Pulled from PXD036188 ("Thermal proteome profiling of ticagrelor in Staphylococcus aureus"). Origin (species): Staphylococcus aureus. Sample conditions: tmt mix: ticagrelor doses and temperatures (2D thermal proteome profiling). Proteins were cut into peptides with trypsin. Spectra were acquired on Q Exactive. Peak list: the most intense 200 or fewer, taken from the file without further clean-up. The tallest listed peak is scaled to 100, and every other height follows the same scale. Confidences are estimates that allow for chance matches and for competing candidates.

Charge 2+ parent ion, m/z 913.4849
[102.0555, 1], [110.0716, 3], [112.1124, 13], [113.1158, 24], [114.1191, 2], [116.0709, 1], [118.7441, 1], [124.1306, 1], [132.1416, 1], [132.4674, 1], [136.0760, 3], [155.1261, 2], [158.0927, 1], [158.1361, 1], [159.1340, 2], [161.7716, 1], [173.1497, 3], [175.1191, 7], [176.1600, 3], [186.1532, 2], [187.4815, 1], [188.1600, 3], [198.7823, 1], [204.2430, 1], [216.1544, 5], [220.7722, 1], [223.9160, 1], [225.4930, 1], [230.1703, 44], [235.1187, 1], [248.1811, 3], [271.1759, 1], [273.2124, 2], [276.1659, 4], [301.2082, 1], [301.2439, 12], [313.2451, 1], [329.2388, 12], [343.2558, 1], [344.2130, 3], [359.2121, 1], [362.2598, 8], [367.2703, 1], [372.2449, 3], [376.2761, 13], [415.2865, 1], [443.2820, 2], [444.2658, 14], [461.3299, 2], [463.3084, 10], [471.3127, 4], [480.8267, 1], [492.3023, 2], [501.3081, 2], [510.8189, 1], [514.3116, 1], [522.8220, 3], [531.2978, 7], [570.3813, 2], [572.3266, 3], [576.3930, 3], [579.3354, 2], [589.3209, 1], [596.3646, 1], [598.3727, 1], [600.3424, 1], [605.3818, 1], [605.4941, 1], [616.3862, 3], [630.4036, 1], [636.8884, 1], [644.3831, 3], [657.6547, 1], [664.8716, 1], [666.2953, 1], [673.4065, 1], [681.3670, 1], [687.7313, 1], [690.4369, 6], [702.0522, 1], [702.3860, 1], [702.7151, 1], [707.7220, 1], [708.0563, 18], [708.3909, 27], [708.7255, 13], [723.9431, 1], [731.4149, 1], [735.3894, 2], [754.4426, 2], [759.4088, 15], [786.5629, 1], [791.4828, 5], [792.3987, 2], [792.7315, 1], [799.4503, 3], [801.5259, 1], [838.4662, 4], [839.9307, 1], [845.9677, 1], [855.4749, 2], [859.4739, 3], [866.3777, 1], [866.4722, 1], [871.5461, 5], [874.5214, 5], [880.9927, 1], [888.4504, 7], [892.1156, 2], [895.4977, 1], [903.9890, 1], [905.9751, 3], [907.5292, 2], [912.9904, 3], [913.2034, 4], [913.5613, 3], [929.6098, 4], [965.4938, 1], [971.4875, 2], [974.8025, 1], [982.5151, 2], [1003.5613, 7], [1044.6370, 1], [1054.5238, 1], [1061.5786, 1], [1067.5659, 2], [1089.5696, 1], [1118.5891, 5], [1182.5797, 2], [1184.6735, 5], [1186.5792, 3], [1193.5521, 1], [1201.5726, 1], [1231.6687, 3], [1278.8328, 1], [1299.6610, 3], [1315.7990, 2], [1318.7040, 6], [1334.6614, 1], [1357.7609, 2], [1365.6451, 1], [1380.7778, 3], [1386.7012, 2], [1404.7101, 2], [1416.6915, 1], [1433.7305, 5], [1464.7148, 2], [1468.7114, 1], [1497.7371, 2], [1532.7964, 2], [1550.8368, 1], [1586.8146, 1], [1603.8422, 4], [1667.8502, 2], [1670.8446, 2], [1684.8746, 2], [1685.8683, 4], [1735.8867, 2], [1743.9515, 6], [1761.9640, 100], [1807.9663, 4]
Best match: (+229.16)-VDSIDEM(+15.99)TNLSK(+229.16) (0.99)
PTMs: a TMT 6/10/11-plex tag on the N-terminus, oxidation on M7 and a TMT 6/10/11-plex tag on K12
Formula: C71[13C]8H134N16[15N]2O28S
Error: +0.4 ppm
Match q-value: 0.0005
Source protein: Probable dual-specificity RNA methyltransferase RlmN (rlmN, Q99UQ0)
Location: 55-66
Species: Staphylococcus aureus
Observed mass: 1824.955 Da
Order taken from the database: none
Peaks accounted for: 376.28 is y1, 463.31 is y2, 576.39 is y3, 690.44 is y4, 791.48 is y5, 1067.57 is y7, 1182.58 is y8, 1497.74 is y11, 329.24 is b1, 444.27 is b2, 531.30 is b3, 644.38 is b4, 759.41 is b5, 888.45 is b6, 673.41 is y4-NH3, 874.52 is y6-CH4SO, 1003.56 is y7-CH4SO, 1118.59 is y8-CH4SO, 1231.67 is y9-CH4SO, 1318.70 is y10-CH4SO, 1433.73 is y11-CH4SO, 971.49 is b7-CH4SO, 1186.58 is b9-CH4SO, 1299.66 is b10-CH4SO, 1386.70 is b11-CH4SO, 301.24 is a1, 616.39 is a4, 731.41 is a5, 102.06 is imm(E), 230.17 is tag ion